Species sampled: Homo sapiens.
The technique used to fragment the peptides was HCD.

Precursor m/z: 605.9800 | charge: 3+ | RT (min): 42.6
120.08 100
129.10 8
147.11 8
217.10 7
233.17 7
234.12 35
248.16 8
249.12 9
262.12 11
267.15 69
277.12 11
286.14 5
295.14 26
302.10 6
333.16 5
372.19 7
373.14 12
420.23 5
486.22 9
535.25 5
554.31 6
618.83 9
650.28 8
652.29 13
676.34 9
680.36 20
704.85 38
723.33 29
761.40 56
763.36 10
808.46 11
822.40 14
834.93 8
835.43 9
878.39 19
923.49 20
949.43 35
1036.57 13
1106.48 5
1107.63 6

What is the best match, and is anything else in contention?
FFIGDEAIDKPTYATK, 99%

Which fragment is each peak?
147.11 y1, 248.16 y2, 680.36 y6, 808.46 y7, 923.49 y8, 1036.57 y9, 554.31 y10²⁺, 618.83 y11²⁺, 676.34 y12²⁺, 704.85 y13²⁺, 761.40 y14²⁺, 834.93 y15²⁺, 295.14 b2, 129.10 y1-H2O, 267.15 a2, 286.14 int IGD, 302.10 int GDE, 373.14 int GDEA, 120.08 imm(F), 835.43 y15²⁺ isotope

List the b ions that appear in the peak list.
b2.